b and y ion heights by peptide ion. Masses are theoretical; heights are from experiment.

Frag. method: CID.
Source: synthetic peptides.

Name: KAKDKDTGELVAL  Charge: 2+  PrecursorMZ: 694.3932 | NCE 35
200.139 1 b2
203.139 1 y2
302.207 1 y3
328.234 2 b3
394.219 1 b7²⁺
415.292 1 y4
422.730 1 b8²⁺
443.261 3 b4
473.266 1 y9²⁺
487.251 3 b9²⁺
543.793 10 b10²⁺
544.334 4 y5
571.356 7 b5
593.327 100 b11²⁺
594.827 3 y11²⁺
601.356 1 y6
628.846 87 b12²⁺
630.346 5 y12²⁺
686.383 5 b6
702.403 1 y7
787.431 3 b7
817.430 1 y8
844.452 1 b8
945.525 4 y9
973.495 7 b9
1060.552 3 y10
1086.579 6 b10
1185.647 3 b11
1188.647 1 y11
1256.684 1 b12
1259.684 2 y12

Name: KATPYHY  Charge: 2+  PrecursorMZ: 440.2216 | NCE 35
182.081 14 y1
200.139 14 b2
281.155 2 b5²⁺
290.132 4 y4²⁺
301.187 11 b3
319.140 19 y2
340.656 41 y5²⁺
349.685 100 b6²⁺
376.174 8 y6²⁺
398.240 13 b4
482.203 4 y3
561.303 30 b5
579.256 42 y4
680.304 58 y5
698.362 24 b6
751.341 66 y6

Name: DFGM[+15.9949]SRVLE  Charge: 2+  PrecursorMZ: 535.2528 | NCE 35
148.060 1 y1
261.145 19 y2
263.103 9 b2
302.177 1 y5²⁺
320.124 4 b3
355.650 1 b6²⁺
360.213 4 y3
375.694 1 y6²⁺
404.205 9 y7²⁺
405.184 9 b7²⁺
461.726 100 b8²⁺
467.159 8 b4
477.739 7 y8²⁺
516.314 4 y4
554.192 2 b5
603.346 18 y5
710.293 12 b6
750.381 5 y6
807.403 41 y7
809.361 47 b7
922.445 57 b8
954.471 1 y8

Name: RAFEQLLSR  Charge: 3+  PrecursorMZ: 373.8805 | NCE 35
175.119 87 y1
188.111 14 b3²⁺
188.121 14 y3²⁺
228.146 8 b2
244.663 33 y4²⁺
252.632 9 b4²⁺
262.151 65 y2
308.692 17 y5²⁺
316.661 94 b5²⁺
373.203 1 b6²⁺
373.214 1 y6²⁺
375.214 4 b3
375.235 4 y3
429.745 75 b7²⁺
446.748 2 y7²⁺
473.261 14 b8²⁺
482.267 4 y8²⁺
488.319 82 y4
504.257 51 b4
616.378 4 y5
632.315 100 b5
745.399 19 b6
745.420 19 y6

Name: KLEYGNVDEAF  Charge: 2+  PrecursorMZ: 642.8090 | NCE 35
237.123 13 y2
242.186 2 b2
296.160 1 b5²⁺
353.182 3 b6²⁺
366.166 2 y3
371.229 14 b3
402.716 1 b7²⁺
460.230 2 b8²⁺
481.193 12 y4
524.751 23 b9²⁺
534.292 11 b4
560.269 100 b10²⁺
580.261 5 y5
591.314 5 b5
694.304 2 y6
705.357 8 b6
751.326 8 y7
804.425 38 b7
914.389 21 y8
919.452 12 b8
1043.432 4 y9
1048.495 49 b9
1119.532 86 b10
1156.516 1 y10

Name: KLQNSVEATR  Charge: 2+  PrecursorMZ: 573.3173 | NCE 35
175.119 6 y1
242.186 14 b2
276.167 8 y2
286.164 1 b5²⁺
288.161 1 y5²⁺
347.204 36 y3
370.245 10 b3
400.219 3 b7²⁺
435.738 3 b8²⁺
452.728 7 y8²⁺
476.246 26 y4
484.288 3 b4
486.261 6 b9²⁺
509.270 31 y9²⁺
662.347 36 y6
670.388 10 b6
776.390 68 y7
799.431 19 b7
870.468 12 b8
904.448 100 y8
971.516 17 b9
1017.532 97 y9

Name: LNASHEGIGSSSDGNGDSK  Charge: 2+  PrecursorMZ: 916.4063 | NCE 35
299.171 2 b3
349.172 4 y3
386.203 2 b4
406.193 7 y4
440.220 1 b9²⁺
477.194 7 y10²⁺
520.236 6 y5
523.262 10 b5
527.252 2 b11²⁺
562.247 1 y12²⁺
577.258 72 y6
628.281 2 b13²⁺
652.305 40 b6
655.279 3 y14²⁺
692.285 13 y7
709.326 14 b7
723.808 25 y15²⁺
742.324 3 b16²⁺
767.324 25 y16²⁺
779.317 18 y8
799.838 8 b17²⁺
802.843 27 y17²⁺
822.410 65 b8
843.354 8 b18²⁺
859.864 16 y18²⁺
866.349 21 y9
879.432 15 b9
953.381 14 y10
966.464 5 b10
1010.402 100 y11
1053.496 5 b11
1123.486 19 y12
1140.528 5 b12
1180.508 71 y13
1255.555 58 b13
1309.550 30 y14
1312.576 3 b14
1426.619 9 b15
1446.609 7 y15
1483.641 6 b16
1533.641 4 y16
1598.668 40 b17
1604.678 2 y17
1685.700 3 b18

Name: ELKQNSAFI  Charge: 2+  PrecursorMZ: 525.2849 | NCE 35
243.134 6 b2
279.170 100 y2
307.169 1 b5²⁺
350.207 10 y3
371.229 3 b3
386.203 8 b7²⁺
404.222 3 y7²⁺
437.239 29 y4
459.738 71 b8²⁺
499.287 5 b4
551.282 4 y5
613.330 5 b5
679.341 7 y6
700.362 5 b6
771.400 39 b7
807.436 25 y7
918.468 17 b8
920.520 1 y8

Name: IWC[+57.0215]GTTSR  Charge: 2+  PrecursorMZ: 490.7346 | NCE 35
175.119 1 y1
261.138 1 y5²⁺
262.151 1 y2
300.171 38 b2
341.153 3 y6²⁺
363.199 3 y3
434.193 18 y7²⁺
460.201 19 b3
464.246 3 y4
517.223 1 b4
521.268 29 y5
618.270 1 b5
681.298 100 y6
719.318 1 b6
806.350 1 b7
867.378 4 y7

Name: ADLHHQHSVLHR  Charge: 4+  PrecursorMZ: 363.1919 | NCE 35
142.425 1 y3³⁺
156.593 2 y2²⁺
175.119 4 y1
187.071 8 b2
192.096 1 b5³⁺
204.459 1 y5³⁺
213.135 3 y3²⁺
219.111 1 b4²⁺
234.782 1 b6³⁺
250.145 1 y6³⁺
262.669 1 y4²⁺
287.640 5 b5²⁺
292.831 2 y7³⁺
300.155 2 b3
306.185 7 y5²⁺
309.479 1 b8³⁺
312.178 17 y2
338.518 13 y8³⁺
342.502 3 b9³⁺
351.670 3 b6²⁺
374.714 5 y6²⁺
380.197 1 b10³⁺
384.204 33 y9³⁺
420.199 6 b7²⁺
421.899 91 y10³⁺
425.262 16 y3
437.214 2 b4
438.744 3 y7²⁺
460.241 100 y11³⁺
463.715 13 b8²⁺
507.273 17 y8²⁺
513.249 9 b9²⁺
524.330 4 y4
569.791 2 b10²⁺
574.273 2 b5
575.802 3 y9²⁺
611.362 4 y5
632.344 1 y10²⁺
702.332 1 b6
748.421 1 y6
839.391 1 b7
876.480 1 y7

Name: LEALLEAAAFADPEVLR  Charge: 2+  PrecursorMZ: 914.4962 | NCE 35
288.203 3 y2
314.171 3 b3
387.271 3 y3
427.255 3 b4
509.272 1 y9²⁺
516.314 1 y4
540.339 3 b5
580.309 1 y11²⁺
613.367 79 y5
644.830 1 y12²⁺
669.382 5 b6
701.372 1 y13²⁺
728.394 100 y6
740.419 11 b7
757.914 1 y14²⁺
793.433 4 y15²⁺
799.431 73 y7
811.456 26 b8
857.954 1 y16²⁺
882.493 49 b9
946.499 76 y8
1017.536 49 y9
1029.562 47 b10
1088.573 24 y10
1100.599 58 b11
1159.611 16 y11
1215.626 24 b12
1288.653 12 y12
1312.678 1 b13
1401.737 4 y13
1441.721 1 b14
1514.821 1 y14
1540.789 4 b15
1585.858 1 y15
1653.873 2 b16

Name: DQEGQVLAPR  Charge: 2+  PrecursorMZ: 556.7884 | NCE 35
175.119 4 y1
244.093 11 b2
272.172 51 y2
343.209 100 y3
370.724 1 y7²⁺
373.135 10 b3
430.157 3 b4
435.246 1 y8²⁺
456.293 25 y4
499.275 1 y9²⁺
657.284 16 b6
683.420 4 y6
740.441 22 y7
770.368 73 b7
841.405 43 b8
869.484 27 y8
938.458 1 b9

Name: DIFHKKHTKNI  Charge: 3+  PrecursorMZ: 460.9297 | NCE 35
132.102 1 y1
229.118 13 b2
238.147 1 y4²⁺
246.145 3 y2
257.126 2 b4²⁺
306.677 14 y5²⁺
321.174 1 b5²⁺
370.724 3 y6²⁺
374.240 2 y3
376.187 3 b3
385.221 27 b6²⁺
434.772 8 y7²⁺
475.287 7 y4
503.301 23 y8²⁺
504.275 16 b8²⁺
513.246 5 b4
568.322 51 b9²⁺
576.835 100 y9²⁺
612.346 11 y5
625.344 34 b10²⁺
641.341 6 b5
740.441 2 y6
769.436 8 b6
868.536 3 y7
906.494 1 b7
1007.542 1 b8